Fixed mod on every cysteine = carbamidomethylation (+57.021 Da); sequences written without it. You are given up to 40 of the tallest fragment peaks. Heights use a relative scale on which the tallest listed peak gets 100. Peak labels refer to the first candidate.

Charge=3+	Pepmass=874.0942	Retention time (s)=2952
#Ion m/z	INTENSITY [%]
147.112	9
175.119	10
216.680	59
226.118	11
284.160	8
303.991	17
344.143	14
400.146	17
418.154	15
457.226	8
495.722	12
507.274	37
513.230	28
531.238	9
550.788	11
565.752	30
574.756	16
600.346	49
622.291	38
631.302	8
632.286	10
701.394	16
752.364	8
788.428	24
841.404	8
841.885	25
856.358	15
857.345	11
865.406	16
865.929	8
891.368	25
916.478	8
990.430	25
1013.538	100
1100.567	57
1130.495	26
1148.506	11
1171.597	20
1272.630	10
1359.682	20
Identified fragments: {"175.12": "y(1) +R", "600.35": "y(5)", "701.39": "y(6) +T", "788.43": "y(7) +S", "916.48": "y(8) +Q", "1013.54": "y(9) +P", "507.27": "y(9) 2+", "1100.57": "y(10) +S", "550.79": "y(10) 2+", "1171.60": "y(11) +A", "1359.68": "y(13) +ST", "891.37": "b(10)", "990.43": "b(11) +V", "1148.51": "b(13) +GT", "1130.50": "b(13)-H2O", "226.12": "internal PQ"}
Top hit: TPSSSGTDSAVGTLSTASPQSTPTQVR
P(correct): 0.99
Competing matches: none in contention
Molecular formula: C106H178N32O45
Precursor error: -0.6 ppm
Share of listed intensity explained: 53%
Bond coverage: 12 of 26
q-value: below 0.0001
Order taken from the database: T1-A10, G12-T13, S15-T16, P23-V26

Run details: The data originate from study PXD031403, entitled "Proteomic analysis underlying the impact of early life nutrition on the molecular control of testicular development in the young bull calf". Sample from Bos taurus. The sample: material: testes parenchyma. The sample was digested using trypsin. Mass spectrometer Q Exactive, fragmentation HCD.